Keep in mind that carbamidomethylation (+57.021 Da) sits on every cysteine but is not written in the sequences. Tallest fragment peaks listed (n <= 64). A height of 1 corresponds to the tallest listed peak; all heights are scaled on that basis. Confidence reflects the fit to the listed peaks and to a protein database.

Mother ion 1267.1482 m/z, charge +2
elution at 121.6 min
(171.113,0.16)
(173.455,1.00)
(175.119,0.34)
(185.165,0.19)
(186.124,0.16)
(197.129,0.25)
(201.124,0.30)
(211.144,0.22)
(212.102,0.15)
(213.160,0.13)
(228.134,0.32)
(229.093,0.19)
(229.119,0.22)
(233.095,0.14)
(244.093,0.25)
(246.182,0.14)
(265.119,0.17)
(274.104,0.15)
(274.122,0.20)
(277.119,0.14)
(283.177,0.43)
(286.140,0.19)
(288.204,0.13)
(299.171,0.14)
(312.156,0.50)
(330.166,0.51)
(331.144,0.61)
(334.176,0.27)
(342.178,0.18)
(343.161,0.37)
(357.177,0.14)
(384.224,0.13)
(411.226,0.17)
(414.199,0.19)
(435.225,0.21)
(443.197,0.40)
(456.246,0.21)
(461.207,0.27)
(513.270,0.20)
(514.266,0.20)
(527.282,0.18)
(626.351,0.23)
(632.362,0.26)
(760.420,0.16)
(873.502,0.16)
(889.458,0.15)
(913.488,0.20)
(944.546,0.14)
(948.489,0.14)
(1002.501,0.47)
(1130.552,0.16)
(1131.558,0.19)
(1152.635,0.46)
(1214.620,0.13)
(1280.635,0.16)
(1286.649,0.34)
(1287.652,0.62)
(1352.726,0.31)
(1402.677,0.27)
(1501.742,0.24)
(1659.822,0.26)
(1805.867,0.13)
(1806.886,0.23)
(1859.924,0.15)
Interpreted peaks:
mz,ion
171.113,b2
246.182,y2
334.176,b3
435.225,b4
514.266,b5-H2O
632.362,y6
1280.635,y11
1659.822,b14
Sequence: GLYTPGKFEFLENYLETGDLVK
Match probability: 0.90
PTMs: none
Mass error: +1.2 ppm
Explained intensity: 10%
Protein match: Penicillin-binding protein, 1A family (HMPREF0397_2079, D5RFU4)
Location: 612-633
Species: Fusobacterium nucleatum
Observed mass: 2532.282 Da
Residues the ladder does not order: G1-L2, P5-L11, E12-Y14, L15-E16, T17-L20, V21-K22
Further peaks fit a co-eluting peptide: DITMIVGNGYTVDHAAITLEELR, 2+, precursor 1266.15. Ions: y1 175.119, b2 229.119, y2 288.204, b3 330.166, b4 461.207, y6 760.420, y7 873.502, y8 944.546, y10 1152.635

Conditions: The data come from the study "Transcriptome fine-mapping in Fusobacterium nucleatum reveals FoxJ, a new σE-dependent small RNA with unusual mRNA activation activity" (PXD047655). The sample material stems from Fusobacterium nucleatum subsp. nucleatum ATCC 23726. Sample details: strain: ATCC 23726; material: cells; genome: NZ_CP028109.1. enzyme=trypsin. For these measurements the instrument was Orbitrap Fusion and fragmentation was done by HCD.